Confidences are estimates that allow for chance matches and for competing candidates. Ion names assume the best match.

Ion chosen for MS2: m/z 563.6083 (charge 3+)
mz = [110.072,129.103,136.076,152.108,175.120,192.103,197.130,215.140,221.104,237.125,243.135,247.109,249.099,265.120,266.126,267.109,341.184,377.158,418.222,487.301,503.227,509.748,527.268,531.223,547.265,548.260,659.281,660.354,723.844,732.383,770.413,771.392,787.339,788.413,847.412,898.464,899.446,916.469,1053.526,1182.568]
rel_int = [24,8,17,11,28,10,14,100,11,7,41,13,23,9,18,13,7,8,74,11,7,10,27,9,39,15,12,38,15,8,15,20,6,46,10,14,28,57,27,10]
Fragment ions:
y1 175.120
y3 418.222
y4 547.265
y5 660.354
y6 788.413
y7 916.469
y8 1053.526
y8++ 527.268
y9 1182.568
y11++ 723.844
b2 243.135
y7-H2O 898.464
y7-NH3 899.446
a2 215.140
int. YT-CO 237.125
int. YT-H2O 247.109
int. EH-H2O 249.099
int. YT 265.120
int. HQ 266.126
int. EH 267.109
int. YTEH 531.223
immonium H 110.072
immonium Y 136.076
Proposed sequence: LQ[Deamidated]YTEHQQLEGWR, probability 99%
Modifications: deamidation on Q2
Chemical formula: C75H109N21O24
Calculated mass: 1687.7954 Da
Bonds covered: 9 of 12
Measured neutral mass: 1687.803 Da
Residues whose order the peaks leave open: L1-Q2, Y3-T4, G11-W12

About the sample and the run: The biological source of the sample is Homo sapiens. The enzyme used for digestion was trypsin. The spectra were recorded with HCD fragmentation.